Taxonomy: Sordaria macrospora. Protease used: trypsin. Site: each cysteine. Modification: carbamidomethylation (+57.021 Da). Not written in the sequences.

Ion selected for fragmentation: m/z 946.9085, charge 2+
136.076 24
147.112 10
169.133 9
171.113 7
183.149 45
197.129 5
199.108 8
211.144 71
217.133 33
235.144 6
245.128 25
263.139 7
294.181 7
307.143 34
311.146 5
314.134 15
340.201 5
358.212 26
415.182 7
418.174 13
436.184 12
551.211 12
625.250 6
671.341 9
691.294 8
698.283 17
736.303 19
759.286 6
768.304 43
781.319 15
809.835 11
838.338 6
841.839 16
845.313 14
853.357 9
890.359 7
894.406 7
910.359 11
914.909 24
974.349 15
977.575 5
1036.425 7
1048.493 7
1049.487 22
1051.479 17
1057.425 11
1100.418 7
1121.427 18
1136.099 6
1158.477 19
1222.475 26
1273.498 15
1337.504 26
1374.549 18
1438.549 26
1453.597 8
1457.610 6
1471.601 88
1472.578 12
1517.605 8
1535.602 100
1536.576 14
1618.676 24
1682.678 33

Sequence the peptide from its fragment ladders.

The precursor sits at m/z 946.9085 with charge 2+, so the neutral mass is 1891.802 Da.

Stepping through the y ions from the C-terminus, beginning from water plus a proton (19.018):
y1 147.112: +128.094 = K
y2 307.143: +160.031 = C(+57.02)
y3 436.184: +129.041 = E
y4 551.211: +115.027 = D
y5 698.283: +147.072 = F
y6 845.313: +147.030 = M(+15.99)
y7 974.349: +129.036 = E
y8 1121.427: +147.078 = F
y9 1222.475: +101.048 = T
y10 1337.504: +115.029 = D
y11 1438.549: +101.045 = T
y12 1535.602: +97.053 = P
y13 1682.678: +147.076 = F
The last y ion falls 210.13 short of MH+, which corresponds to a mass that would fit L/I + P

Reading the b ions from the N-terminus, with a proton (1.007) as the start:
b2 211.144: +210.137 = a mass that would fit L/I + P
b3 358.212: +147.068 = F
b ion 671.341: +313.129 = a stretch of undetermined residues
b ion 1048.493: +377.152 = a stretch of undetermined residues
b ion 1457.610: +409.117 = a stretch of undetermined residues
Whole peptide (MH+, less water) minus the last b ion: 417.19 = a stretch of undetermined residues

These singly charged ions give only part of the sequence: [210.137]FPTDTFEM[+15.9949]FDECK.

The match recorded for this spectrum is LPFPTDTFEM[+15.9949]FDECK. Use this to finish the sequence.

LP weighs 210.137, for the gap of 210.137.
Its calculated mass is 1891.801 Da, and the precursor gives 1891.802.

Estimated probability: 0.99
Interpreted peaks: 1535.60 -> y12; 1471.60 -> y12-CH4SO; 211.14 -> b2; 183.15 -> a2; 768.30 -> y12++; 307.14 -> y2; 217.13 -> internal-PF-CO; 1682.68 -> y13; 1438.55 -> y11; 1337.50 -> y10; 358.21 -> b3; 1222.48 -> y9; 245.13 -> internal-PF; 914.91 -> prec-CH4SO++; 1618.68 -> y13-CH4SO; 736.30 -> y12-CH4SO++; 1158.48 -> y9-CH4SO; 1374.55 -> y11-CH4SO; 1121.43 -> y8; 698.28 -> y5; 841.84 -> y13++; 1273.50 -> y10-CH4SO; 974.35 -> y7; 314.13 -> internal-PTD; 781.32 -> y6-CH4SO; 845.31 -> y6; 418.17 -> y3-H2O; 551.21 -> y4; 436.18 -> y3; 1057.43 -> y8-CH4SO; 809.84 -> y13-CH4SO++; 910.36 -> y7-CH4SO; 147.11 -> y1; 671.34 -> b6; 1517.61 -> y12-H2O; 691.29 -> internal-PTDTFE; 199.11 -> internal-PT; 415.18 -> internal-PTDT; 890.36 -> y14++; 171.11 -> internal-PT-CO; 1048.49 -> b9; 1457.61 -> b12; 340.20 -> b3-H2O